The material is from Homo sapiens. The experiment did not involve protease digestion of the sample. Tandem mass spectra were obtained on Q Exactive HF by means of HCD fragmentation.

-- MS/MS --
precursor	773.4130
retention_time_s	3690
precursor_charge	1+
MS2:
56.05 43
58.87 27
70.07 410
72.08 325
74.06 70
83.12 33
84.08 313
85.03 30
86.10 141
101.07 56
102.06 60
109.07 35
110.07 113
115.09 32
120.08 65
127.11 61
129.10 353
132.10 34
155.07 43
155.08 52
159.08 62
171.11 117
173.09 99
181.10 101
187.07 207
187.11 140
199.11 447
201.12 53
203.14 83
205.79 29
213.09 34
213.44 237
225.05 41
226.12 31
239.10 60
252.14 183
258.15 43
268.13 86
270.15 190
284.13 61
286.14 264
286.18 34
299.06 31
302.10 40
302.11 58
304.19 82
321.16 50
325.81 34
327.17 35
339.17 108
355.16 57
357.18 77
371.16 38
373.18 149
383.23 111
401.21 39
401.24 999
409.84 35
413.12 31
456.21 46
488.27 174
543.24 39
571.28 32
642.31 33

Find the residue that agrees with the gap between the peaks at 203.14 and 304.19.
The gap is 101.05, which matches threonine (T), residue mass 101.05.

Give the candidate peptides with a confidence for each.
GEVSPTAL - 0.99

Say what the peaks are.
* 70.07 = imm(P)
* 72.08 = imm(V)
* 74.06 = imm(T)
* 86.10 = imm(L/I)
* 102.06 = imm(E)
* 132.10 = y1
* 155.08 = int(TA-H2O)
* 159.08 = a2
* 171.11 = int(PT-CO)
* 173.09 = int(TA)
* 181.10 = int(PT-H2O)
* 187.07 = b2
* 187.11 = int(VS)
* 199.11 = int(PT)
* 203.14 = y2
* 252.14 = int(PTA-H2O)
* 258.15 = a3
* 270.15 = int(PTA)
* 286.14 = b3
* 286.18 = y3-H2O
* 304.19 = y3
* 355.16 = b4-H2O
* 357.18 = int(SPTA)
* 373.18 = b4
* 383.23 = y4-H2O
* 401.24 = y4
* 488.27 = y5
* 571.28 = b6
* 642.31 = b7

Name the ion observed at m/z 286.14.
Peak at m/z 286.14, assigned b3: the first 3 residues (GEV), charge 1+.

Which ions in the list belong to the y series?
y1, y2, y3, y4 and y5.